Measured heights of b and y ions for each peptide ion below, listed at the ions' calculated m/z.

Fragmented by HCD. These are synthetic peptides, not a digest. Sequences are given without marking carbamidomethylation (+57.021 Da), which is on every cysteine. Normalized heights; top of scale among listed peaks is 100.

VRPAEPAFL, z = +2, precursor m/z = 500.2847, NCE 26
(132.102,17) <y1>,
(256.177,5) <b2>,
(277.158,1) <b5++>,
(279.170,44) <y2>,
(325.685,16) <b6++>,
(350.207,1) <y3>,
(353.230,1) <b3>,
(361.203,12) <b7++>,
(424.267,2) <b4>,
(434.737,23) <b8++>,
(447.260,13) <y4>,
(553.309,32) <b5>,
(576.303,1) <y5>,
(650.362,1) <b6>,
(721.399,100) <b7>,
(744.393,3) <y7>,
(868.468,29) <b8>

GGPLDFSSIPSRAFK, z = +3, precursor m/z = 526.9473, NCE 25
(115.050,6) <b2>,
(147.113,2) <y1>,
(183.113,1) <y3++>,
(212.103,25) <b3>,
(294.181,1) <y2>,
(325.187,7) <b4>,
(353.206,23) <y6++>,
(365.218,1) <y3>,
(409.748,2) <y7++>,
(440.214,6) <b5>,
(453.264,4) <y8++>,
(496.780,20) <y9++>,
(521.319,1) <y4>,
(570.314,38) <y10++>,
(587.282,2) <b6>,
(608.352,1) <y5>,
(627.828,100) <y11++>,
(674.314,1) <b7>,
(684.370,37) <y12++>,
(705.404,36) <y6>,
(716.865,1) <b14++>,
(732.896,23) <y13++>,
(761.346,1) <b8>,
(761.407,1) <y14++>,
(818.488,1) <y7>,
(874.430,1) <b9>,
(905.520,1) <y8>,
(992.552,2) <y9>,
(1139.621,1) <y10>,
(1254.648,1) <y11>

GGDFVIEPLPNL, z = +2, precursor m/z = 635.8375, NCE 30
(132.102,12) <y1>,
(230.077,9) <b3>,
(246.145,7) <y2>,
(343.198,100) <y3>,
(377.146,16) <b4>,
(456.282,5) <y4>,
(476.214,23) <b5>,
(553.334,17) <y5>,
(589.298,8) <b6>,
(682.377,8) <y6>,
(718.341,4) <b7>,
(928.477,7) <b9>

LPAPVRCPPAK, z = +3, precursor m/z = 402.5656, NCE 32
(147.113,33) <y1>,
(211.144,3) <b2>,
(218.150,18) <y2>,
(315.203,6) <y3>,
(397.721,1) <b7++>,
(412.255,9) <y4>,
(414.231,3) <y7++>,
(462.758,100) <y8++>,
(498.276,46) <y9++>,
(546.803,36) <y10++>,
(572.286,3) <y5>,
(728.387,4) <y6>,
(827.456,4) <y7>,
(924.508,29) <y8>,
(995.545,6) <y9>